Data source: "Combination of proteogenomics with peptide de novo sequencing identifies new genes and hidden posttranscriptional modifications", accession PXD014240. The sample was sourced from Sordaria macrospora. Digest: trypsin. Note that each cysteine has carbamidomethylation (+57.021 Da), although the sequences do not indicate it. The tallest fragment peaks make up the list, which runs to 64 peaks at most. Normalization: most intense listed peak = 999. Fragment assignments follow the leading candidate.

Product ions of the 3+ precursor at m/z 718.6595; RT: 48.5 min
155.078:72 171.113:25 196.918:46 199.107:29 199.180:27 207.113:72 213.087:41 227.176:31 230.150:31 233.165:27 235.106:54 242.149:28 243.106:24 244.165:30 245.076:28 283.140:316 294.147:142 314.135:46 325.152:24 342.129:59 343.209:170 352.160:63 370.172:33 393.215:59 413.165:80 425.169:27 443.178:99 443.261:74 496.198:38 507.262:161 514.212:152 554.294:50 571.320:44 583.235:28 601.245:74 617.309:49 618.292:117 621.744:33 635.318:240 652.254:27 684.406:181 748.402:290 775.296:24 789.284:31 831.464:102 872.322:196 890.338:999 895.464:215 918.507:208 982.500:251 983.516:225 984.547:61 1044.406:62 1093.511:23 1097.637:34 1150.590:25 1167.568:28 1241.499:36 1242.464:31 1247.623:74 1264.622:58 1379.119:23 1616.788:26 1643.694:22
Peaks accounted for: 294.147 is y2 | 393.215 is y3 | 507.262 is y4 | 635.318 is y5 | 748.402 is y6 | 895.464 is y7 | 982.500 is y8 | 1167.568 is y10 | 1264.622 is y11 | 199.107 is b2 | 314.135 is b3 | 443.178 is b4 | 514.212 is b5 | 601.245 is b6 | 775.296 is b8 | 890.338 is b9 | 1044.406 is b11 | 230.150 is y2-CH4SO | 443.261 is y4-CH4SO | 571.320 is y5-CH4SO | 618.292 is y5-NH3 | 684.406 is y6-CH4SO | 918.507 is y8-CH4SO | 1247.623 is y11-NH3 | 425.169 is b4-H2O | 496.198 is b5-H2O | 583.235 is b6-H2O | 872.322 is b9-H2O | 1241.499 is b13-H2O | 1242.464 is b13-NH3 | 171.113 is a2 | 207.113 is internal SF-CO | 213.087 is internal PD | 235.106 is internal SF | 242.149 is internal IQ | 243.106 is internal QN | 245.076 is internal DE | 283.140 is internal PGQ | 342.129 is internal PDE | 370.172 is internal PGQS | 413.165 is internal PDEA
Putative peptide: TPDEASSSDPGQSFIQNVM[+15.9949]K
Conf.: 99%
Other contenders: none
Mods: oxidation on M19
Formula: C89H140N24O36S
Monoisotopic mass: 2152.9583 Da
Error: -0.7 ppm
Explained intensity: 80%
Bonds covered: 16 of 19
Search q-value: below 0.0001
Source protein: F-box domain-containing protein (SMACR_01761, A0A8S9A2V6)
Position in protein: 441-460
Stretches of unproven order: T1-P2, M19-K20